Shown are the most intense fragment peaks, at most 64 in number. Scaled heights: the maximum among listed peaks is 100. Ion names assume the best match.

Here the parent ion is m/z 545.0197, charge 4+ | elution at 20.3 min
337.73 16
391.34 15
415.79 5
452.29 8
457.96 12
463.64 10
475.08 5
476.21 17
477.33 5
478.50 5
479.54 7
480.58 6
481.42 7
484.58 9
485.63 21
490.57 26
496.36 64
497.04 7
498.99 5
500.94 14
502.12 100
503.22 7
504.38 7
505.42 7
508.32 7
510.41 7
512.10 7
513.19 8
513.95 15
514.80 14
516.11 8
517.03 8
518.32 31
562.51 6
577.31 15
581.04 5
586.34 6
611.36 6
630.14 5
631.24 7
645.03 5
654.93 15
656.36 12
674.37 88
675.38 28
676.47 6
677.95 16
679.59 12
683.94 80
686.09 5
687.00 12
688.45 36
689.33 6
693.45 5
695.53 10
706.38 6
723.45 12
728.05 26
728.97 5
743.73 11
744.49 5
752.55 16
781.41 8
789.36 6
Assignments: y4+ 476.21; y5+ +T 577.31; y6+ +P 674.37; y6++ 337.73; y7+ +D 789.36; y9++ +PN 500.94; y12++ +DKN 679.59; y13++ +P 728.05; y17+++ 654.93; y18+++ +S 683.94; b5+ 586.34; b6+ +H 723.45; b13++ 752.55; b13+++ 502.12; y6-H2O+ 656.36; y4+ isotope 477.33; y6+ isotope 675.38
Best candidate: KSIQEHPDKNPNDPTATER, 99%
Molecular formula: C90H145N29O34 | Theoretical neutral mass: 2176.0509 Da | Precursor mass error: -0.5 ppm | Intensity explained: 48% | Bond coverage: 10 of 18 | Taxon: Saccharomyces cerevisiae | Measured neutral mass: 2176.050 Da

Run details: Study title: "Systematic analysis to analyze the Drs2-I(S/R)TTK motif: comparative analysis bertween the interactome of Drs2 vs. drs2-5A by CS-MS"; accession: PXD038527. The sample was taken from Saccharomyces cerevisiae. The sample: material: cells; treatment: DSSO crosslinking 2.5 mM; extract: GFP-Trap pull-down. Cleaved with trypsin. The instrument was LTQ Orbitrap Velos, and the fragmentation method was CID. Low-resolution MS/MS; allow 0.5 m/z on fragment masses.